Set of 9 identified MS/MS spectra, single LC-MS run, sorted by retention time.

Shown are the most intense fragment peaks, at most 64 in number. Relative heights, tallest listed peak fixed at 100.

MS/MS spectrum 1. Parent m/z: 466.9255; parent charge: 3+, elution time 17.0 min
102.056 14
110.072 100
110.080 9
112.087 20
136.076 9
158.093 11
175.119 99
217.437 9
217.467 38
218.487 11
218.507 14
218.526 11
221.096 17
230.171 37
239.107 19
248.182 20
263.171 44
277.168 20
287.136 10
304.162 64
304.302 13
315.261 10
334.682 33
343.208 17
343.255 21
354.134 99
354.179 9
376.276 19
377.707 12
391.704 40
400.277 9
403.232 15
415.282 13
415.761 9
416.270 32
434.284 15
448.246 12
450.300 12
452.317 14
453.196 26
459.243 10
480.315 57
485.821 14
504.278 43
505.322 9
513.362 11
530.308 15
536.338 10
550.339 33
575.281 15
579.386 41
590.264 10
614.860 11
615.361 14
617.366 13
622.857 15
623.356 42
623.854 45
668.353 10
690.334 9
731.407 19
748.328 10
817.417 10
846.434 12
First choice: (+229.16)-VSHDNLTVER [almost certain, 99%]
PTMs: a TMT 6/10/11-plex tag on the N-terminus; Calculated monoisotopic mass: 1397.7466 Da; Protein match: E3 ubiquitin-protein ligase Midline-1 (Mid1, P82458); Protein positions: 499-508; Neutral mass: 1397.755 Da
Annotated peaks:
immonium E 102.056
immonium H 110.072
immonium R-NH3 112.087
y1-NH3 158.093
y1 175.119
tag ion 230.171
b3 2+ 277.168
y2-NH3 287.136
y2 304.162
b4 2+ 334.682
b5 2+ 391.704
y3 403.232
b2 416.270
b6 2+ 448.246
y4 504.278
y5 617.366
b4 668.353
y6 731.407
y7 846.434

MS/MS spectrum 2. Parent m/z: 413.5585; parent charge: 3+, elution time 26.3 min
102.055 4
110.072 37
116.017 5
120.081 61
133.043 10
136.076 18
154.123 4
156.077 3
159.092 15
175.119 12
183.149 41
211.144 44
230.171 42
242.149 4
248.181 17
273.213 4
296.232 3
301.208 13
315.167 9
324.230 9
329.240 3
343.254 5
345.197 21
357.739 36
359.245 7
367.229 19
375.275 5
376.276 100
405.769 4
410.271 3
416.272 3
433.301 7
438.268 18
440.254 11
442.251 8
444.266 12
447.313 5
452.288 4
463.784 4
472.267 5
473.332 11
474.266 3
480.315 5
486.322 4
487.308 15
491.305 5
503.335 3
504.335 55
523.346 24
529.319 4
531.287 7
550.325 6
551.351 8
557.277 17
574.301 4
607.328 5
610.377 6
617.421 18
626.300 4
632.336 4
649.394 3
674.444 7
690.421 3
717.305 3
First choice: (+229.16)-DVYTGDALR [highly likely, 90%]
PTMs: a TMT 6/10/11-plex tag on the N-terminus; Calculated monoisotopic mass: 1237.6506 Da; Protein match: Proteasome subunit beta type-1 (Psmb1, P18421); Protein positions: 213-221; Neutral mass: 1237.654 Da
Annotated peaks:
immonium Y 136.076
y1 175.119
tag ion 230.171
b1 345.197
a2 416.272
b2 444.266
y4 474.266
y5 531.287
b3 607.328
y6 632.336

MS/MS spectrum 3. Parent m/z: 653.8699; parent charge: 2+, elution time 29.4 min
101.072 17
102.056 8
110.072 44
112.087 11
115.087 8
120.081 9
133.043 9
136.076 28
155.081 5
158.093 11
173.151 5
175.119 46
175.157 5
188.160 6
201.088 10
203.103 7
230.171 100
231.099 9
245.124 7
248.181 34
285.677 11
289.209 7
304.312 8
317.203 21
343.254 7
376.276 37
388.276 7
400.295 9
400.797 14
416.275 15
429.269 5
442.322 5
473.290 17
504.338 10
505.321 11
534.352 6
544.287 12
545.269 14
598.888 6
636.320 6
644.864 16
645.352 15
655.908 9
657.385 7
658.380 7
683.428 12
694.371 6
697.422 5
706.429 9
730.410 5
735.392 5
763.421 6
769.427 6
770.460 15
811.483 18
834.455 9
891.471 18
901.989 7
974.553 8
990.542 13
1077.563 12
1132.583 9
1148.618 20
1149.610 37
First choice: (+229.16)-SVGPLQYASR [almost certain, 99%]
PTMs: a TMT 6/10/11-plex tag on the N-terminus; Calculated monoisotopic mass: 1305.7244 Da; Protein match: Vacuolar ATPase assembly protein VMA22 (Ccdc115, F7FFC1); Protein positions: 53-62; Neutral mass: 1305.725 Da
Annotated peaks:
immonium Q 101.072
immonium R-NH3 112.087
immonium Y 136.076
y1-NH3 158.093
y1 175.119
tag ion 230.171
y2-NH3 245.124
a1 289.209
b1 317.203
a2 388.276
b2 416.275
b3 473.290
precursor-H2O 2+ 644.864
precursor-NH3 2+ 645.352
b5 683.428
b6 811.483
y7 834.455
y8 891.471
b7 974.553
y9 990.542

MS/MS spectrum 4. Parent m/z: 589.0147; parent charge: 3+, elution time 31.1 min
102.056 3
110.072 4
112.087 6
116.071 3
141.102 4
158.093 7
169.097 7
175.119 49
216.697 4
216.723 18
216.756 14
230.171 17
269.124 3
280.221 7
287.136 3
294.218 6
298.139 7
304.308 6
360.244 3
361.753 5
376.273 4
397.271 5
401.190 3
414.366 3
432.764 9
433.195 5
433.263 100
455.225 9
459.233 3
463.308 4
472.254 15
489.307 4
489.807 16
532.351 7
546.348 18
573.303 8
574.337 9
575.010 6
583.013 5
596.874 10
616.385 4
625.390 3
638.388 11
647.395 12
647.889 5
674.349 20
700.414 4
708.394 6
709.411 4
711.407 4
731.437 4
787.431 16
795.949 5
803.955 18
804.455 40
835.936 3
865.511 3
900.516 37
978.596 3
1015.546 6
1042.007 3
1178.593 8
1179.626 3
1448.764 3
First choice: (+229.16)-K(+229.16)YDIITTPAER [almost certain, 99%]
PTMs: a TMT 6/10/11-plex tag on the N-terminus and a TMT 6/10/11-plex tag on K1; Calculated monoisotopic mass: 1764.0187 Da; Protein match: Family with sequence similarity 174, member B (Fam174b, A0ABK0LPV2); Protein positions: 119-129; Neutral mass: 1764.022 Da
Annotated peaks:
immonium E 102.056
immonium R-NH3 112.087
internal PA-CO 141.102
y1-NH3 158.093
internal PA 169.097
y1 175.119
tag ion 230.171
y2-NH3 287.136
b1 2+ 294.218
internal PAE 298.139
b3 2+ 433.263
y4-NH3 455.225
y4 472.254
b4 2+ 489.807
b5 2+ 546.348
y5 573.303
precursor-H2O 3+ 583.013
b6 2+ 596.874
b7-H2O 2+ 638.388
b7 2+ 647.395
y6 674.349
b9 2+ 731.437
y7 787.431
b10 2+ 795.949
b3 865.511
y8 900.516
b4 978.596
y9 1015.546
y10 1178.593

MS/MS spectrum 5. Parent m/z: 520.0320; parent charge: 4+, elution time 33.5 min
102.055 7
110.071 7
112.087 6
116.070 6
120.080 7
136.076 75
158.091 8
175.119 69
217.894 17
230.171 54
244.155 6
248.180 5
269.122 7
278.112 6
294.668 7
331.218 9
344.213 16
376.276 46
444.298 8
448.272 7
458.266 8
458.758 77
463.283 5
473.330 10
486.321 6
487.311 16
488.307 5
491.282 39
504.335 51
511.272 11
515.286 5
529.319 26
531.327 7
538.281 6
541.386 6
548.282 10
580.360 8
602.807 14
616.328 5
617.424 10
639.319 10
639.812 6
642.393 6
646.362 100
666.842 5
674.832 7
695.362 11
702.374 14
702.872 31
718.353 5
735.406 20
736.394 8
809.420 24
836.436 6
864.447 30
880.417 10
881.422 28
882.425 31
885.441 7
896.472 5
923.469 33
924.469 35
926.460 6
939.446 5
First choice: (+229.16)-ALDISASDDEMARPK(+229.16) [highly likely, 90%]
PTMs: a TMT 6/10/11-plex tag on the N-terminus and a TMT 6/10/11-plex tag on K15; Calculated monoisotopic mass: 2076.0927 Da; Protein match: Acylamino-acid-releasing enzyme (Apeh, P13676); Protein positions: 181-195; Neutral mass: 2076.099 Da
Annotated peaks:
immonium E 102.055
immonium R-NH3 112.087
tag ion 230.171
y1 376.276
y2 473.330
b3 529.319
y9 2+ 639.319
b4 642.393
y10 2+ 674.832
y11 2+ 718.353

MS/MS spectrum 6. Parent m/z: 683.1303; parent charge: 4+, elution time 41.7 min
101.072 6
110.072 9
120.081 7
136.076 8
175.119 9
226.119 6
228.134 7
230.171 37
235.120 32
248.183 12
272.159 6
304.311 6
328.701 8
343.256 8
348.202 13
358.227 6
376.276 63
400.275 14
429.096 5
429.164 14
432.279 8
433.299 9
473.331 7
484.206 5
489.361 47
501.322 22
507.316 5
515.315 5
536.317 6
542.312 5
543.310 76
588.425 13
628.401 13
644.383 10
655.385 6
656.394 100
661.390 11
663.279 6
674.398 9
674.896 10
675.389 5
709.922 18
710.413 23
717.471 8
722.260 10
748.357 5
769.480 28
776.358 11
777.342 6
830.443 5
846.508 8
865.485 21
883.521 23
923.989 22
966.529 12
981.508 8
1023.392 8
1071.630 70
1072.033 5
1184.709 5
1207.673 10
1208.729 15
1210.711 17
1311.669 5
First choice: (+229.16)-QGQIINPSEDPHLPQEEVLK(+229.16) [almost certain, 99%]
PTMs: a TMT 6/10/11-plex tag on the N-terminus and a TMT 6/10/11-plex tag on K20; Calculated monoisotopic mass: 2728.4801 Da; Protein match: 2-oxoisovalerate dehydrogenase subunit alpha, mitochondrial (Bckdha, P11960); Protein positions: 81-100; Neutral mass: 2728.492 Da
Annotated peaks:
immonium Q 101.072
immonium H 110.072
internal PQ 226.119
internal IN 228.134
tag ion 230.171
internal PH 235.120
internal PHL 348.202
b1 358.227
y1 376.276
internal PSED 429.164
internal PQEE 484.206
y2 489.361
a3 515.315
y7 2+ 536.317
b3 543.310
y3 588.425
a4 628.401
b4 656.394
y9 2+ 661.390
internal PSEDPH 663.279
y10 2+ 709.922
y4 717.471
b5 769.480
y5 846.508
b6 883.521
y14 2+ 923.989
y7 1071.630
y8 1184.709
b10 1311.669

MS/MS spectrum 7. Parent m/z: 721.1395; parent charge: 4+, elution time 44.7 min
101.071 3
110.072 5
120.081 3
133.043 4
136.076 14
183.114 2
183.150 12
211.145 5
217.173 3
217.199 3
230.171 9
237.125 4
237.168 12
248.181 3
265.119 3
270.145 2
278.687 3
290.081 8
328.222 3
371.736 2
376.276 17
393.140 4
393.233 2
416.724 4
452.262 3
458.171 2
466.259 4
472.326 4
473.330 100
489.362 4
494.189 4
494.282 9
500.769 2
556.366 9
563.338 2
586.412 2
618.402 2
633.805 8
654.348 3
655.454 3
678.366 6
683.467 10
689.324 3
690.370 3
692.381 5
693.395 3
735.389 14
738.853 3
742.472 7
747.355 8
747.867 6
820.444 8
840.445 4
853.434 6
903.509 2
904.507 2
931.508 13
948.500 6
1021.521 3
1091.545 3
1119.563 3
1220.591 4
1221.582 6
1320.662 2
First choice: (+229.16)-YTPTQQGNM(+15.99)QVLVTYGGDPIPK(+229.16) [highly likely, 90%]
PTMs: a TMT 6/10/11-plex tag on the N-terminus, oxidation on M9 and a TMT 6/10/11-plex tag on K22; Calculated monoisotopic mass: 2880.5097 Da; Protein match: Filamin B (Flnb, A0A0G2JXT8); Protein positions: 910-931; Neutral mass: 2880.529 Da
Annotated peaks:
immonium Q 101.071
immonium Y 136.076
internal PI-CO 183.150
internal PI 211.145
tag ion 230.171
internal TY-CO 237.125
y2 2+ 237.168
internal TY 265.119
y1 376.276
internal YGGD 393.140
b1 393.233
y2 473.330
b2 494.282
a3 563.338
y3 586.412
y4 683.467
b4 692.381
b5 820.444
b6 948.500
b8 1119.563
Probably co-isolated: (+229.16)-TVEMYPAYTEEELK(+229.16), charge 3, m/z 721.05; its peaks: y2 489.362, y3 618.402, b4 690.370, b5 853.434, b7 1021.521

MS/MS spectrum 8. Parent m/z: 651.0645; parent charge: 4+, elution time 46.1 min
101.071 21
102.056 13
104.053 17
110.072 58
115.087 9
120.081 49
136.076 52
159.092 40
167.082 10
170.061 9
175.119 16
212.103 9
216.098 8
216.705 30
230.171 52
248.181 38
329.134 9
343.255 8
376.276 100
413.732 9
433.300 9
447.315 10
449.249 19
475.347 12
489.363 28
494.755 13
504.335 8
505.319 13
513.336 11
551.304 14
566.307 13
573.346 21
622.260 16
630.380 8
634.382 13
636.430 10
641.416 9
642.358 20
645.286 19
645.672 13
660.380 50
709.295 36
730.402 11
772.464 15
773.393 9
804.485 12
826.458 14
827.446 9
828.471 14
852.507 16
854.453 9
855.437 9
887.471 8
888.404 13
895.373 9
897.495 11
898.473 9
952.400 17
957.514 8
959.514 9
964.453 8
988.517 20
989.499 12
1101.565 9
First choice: (+229.16)-LTESPC(+57.02)ALVASQYGWSGNM(+15.99)ER [highly likely, 90%]
PTMs: a TMT 6/10/11-plex tag on the N-terminus, carbamidomethylation on C6 and oxidation on M19; Calculated monoisotopic mass: 2600.2202 Da; Protein match: Endoplasmin (Hsp90b1, Q66HD0); Protein positions: 640-660; Neutral mass: 2600.229 Da
Annotated peaks:
immonium Q 101.071
immonium E 102.056
immonium M 104.053
immonium Y 136.076
immonium W 159.092
y1 175.119
tag ion 230.171
b1 343.255
b3 573.346
y5 622.260
b4 660.380
y6 709.295
y8-CH4SO 888.404
y7 895.373
y8 952.400

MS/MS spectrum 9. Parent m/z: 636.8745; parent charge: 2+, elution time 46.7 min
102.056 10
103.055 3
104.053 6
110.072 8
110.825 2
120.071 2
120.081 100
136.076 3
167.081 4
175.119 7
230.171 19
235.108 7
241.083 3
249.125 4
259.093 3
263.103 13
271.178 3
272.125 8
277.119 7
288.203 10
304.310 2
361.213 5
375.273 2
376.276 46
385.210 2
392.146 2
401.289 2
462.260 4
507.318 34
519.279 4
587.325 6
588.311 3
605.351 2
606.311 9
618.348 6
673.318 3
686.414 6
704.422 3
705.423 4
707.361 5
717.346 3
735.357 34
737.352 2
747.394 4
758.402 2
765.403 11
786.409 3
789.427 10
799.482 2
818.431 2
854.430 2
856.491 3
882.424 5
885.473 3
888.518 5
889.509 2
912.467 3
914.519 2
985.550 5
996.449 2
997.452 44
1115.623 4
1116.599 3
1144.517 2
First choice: (+229.16)-ELDVLGELR [highly likely, 90%]
PTMs: a TMT 6/10/11-plex tag on the N-terminus; Calculated monoisotopic mass: 1271.7288 Da; Protein match: Golgin B1 (Golgb1, G3V6A8); Protein positions: 747-755; Neutral mass: 1271.734 Da
Annotated peaks:
immonium E 102.056
y1 175.119
tag ion 230.171
y2-NH3 271.178
y2 288.203
b3 587.325
y6 686.414
b5 799.482
b6 856.491
y8 914.519
b7 985.550
Probably co-isolated: (+229.16)-MTGSEFDFEEMK(+229.16), charge 3, m/z 636.98; its peaks: y1 376.276, b2 462.260, y2 507.318, b3 519.279, b4 606.311, b5 735.357, y4 765.403, b6 882.424, y5 912.467, b7 997.452, b8 1144.517

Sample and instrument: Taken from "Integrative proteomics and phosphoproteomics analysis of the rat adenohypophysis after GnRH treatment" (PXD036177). The sample under study is from Rattus norvegicus. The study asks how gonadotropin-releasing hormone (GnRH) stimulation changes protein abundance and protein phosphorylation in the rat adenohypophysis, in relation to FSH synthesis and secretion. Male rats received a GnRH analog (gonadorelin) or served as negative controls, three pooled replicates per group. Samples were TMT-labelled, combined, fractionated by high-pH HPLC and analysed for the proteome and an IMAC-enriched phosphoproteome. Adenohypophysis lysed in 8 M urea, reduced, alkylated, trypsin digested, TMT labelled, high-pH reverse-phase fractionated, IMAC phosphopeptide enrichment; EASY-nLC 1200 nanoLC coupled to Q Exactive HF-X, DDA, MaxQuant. The protease used was trypsin. Precursor fragmentation: HCD.